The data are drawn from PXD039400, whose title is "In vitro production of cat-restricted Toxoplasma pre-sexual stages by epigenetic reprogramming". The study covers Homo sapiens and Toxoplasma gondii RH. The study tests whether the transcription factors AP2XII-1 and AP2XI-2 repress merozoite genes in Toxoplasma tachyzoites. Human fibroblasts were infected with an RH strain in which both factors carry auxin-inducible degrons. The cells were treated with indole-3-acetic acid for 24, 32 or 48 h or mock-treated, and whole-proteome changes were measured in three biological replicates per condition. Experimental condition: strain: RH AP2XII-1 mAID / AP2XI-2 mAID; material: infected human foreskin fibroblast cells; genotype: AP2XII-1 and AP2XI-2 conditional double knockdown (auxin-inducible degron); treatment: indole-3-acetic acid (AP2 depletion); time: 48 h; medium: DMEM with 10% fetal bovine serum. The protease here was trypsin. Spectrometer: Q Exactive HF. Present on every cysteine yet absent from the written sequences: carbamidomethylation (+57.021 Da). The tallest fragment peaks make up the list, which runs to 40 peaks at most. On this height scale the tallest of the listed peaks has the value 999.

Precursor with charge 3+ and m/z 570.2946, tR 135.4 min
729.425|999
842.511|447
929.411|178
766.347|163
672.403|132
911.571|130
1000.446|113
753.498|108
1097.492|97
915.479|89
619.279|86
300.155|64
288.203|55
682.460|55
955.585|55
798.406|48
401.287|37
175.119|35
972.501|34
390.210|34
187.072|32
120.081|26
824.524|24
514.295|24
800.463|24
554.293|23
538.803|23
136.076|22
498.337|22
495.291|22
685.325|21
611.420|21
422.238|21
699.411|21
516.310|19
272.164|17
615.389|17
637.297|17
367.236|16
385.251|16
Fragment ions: 175.119 [y1 +R]; 390.210 [y3 +SQ]; 619.279 [y5 +ND]; 766.347 [y6 +F]; 929.411 [y7 +Y]; 1000.446 [y8 +A]; 1097.492 [y9 +P]; 495.291 [b5-H2O]; 120.081 [imm. F]; 136.076 [imm. Y]
Best candidate: QAVITVPAYFNDSQR
Match confidence: very strong, 99%
Calculated mass: 1707.8580 Da
Intensity explained: 23%
Backbone bonds with an ion: 7 of 14
Protein match: Heat shock protein (BN1205_000570, B6KHU4)
Location: 242-256
Organism: Toxoplasma gondii
Order not shown by the fragments: Q1-V6, N11-D12, S13-Q14